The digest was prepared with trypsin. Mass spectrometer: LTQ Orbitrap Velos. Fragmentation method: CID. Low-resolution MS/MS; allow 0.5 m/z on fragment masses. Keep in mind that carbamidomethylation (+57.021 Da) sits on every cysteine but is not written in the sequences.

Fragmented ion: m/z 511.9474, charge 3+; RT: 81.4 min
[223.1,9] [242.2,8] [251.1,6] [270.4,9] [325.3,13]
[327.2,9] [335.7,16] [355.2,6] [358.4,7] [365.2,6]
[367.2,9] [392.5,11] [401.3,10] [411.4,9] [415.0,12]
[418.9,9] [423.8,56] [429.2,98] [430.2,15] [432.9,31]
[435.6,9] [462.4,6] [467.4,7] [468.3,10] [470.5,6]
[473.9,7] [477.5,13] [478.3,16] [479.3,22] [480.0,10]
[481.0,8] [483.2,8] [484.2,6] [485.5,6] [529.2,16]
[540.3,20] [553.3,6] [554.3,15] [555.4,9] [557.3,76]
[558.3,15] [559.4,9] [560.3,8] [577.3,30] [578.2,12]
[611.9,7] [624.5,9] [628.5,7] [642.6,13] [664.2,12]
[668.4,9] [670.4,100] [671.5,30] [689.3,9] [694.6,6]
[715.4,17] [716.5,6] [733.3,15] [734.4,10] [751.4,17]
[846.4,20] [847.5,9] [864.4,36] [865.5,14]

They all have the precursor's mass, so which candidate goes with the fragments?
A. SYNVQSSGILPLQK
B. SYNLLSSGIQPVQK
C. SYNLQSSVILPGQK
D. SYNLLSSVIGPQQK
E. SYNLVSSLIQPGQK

SYNLVSSLIQPGQK, labeled E. Matching b and y ions: 4 for A, 6 for B, 6 for C, 10 for D and 16 for E.

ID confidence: 0.99
Labelled peaks: 429.2 y4; 557.3 y5 +Q; 670.4 y6 +I; 335.7 y6(2+); 392.5 y7(2+) +L; 479.3 y9(2+) +SS; 642.6 y12(2+) +NLV; 251.1 b2 +SY; 365.2 b3 +N; 478.3 b4 +L; 577.3 b5 +V; 664.2 b6 +S; 751.4 b7 +S; 864.4 b8 +L; 432.9 b8(2+); 553.3 b10(2+) +IQ; 694.6 b13(2+) +PGQ; 540.3 y5-17; 470.5 y9-18(2+); 733.3 b7-18; 367.2 b7-18(2+); 846.4 b8-18; 423.8 b8-18(2+); 223.1 a2; 430.2 y4 isotope; 558.3 y5 isotope; 578.2 b5 isotope; 671.5 y6 isotope; 847.5 b8-18 isotope; 865.5 b8 isotope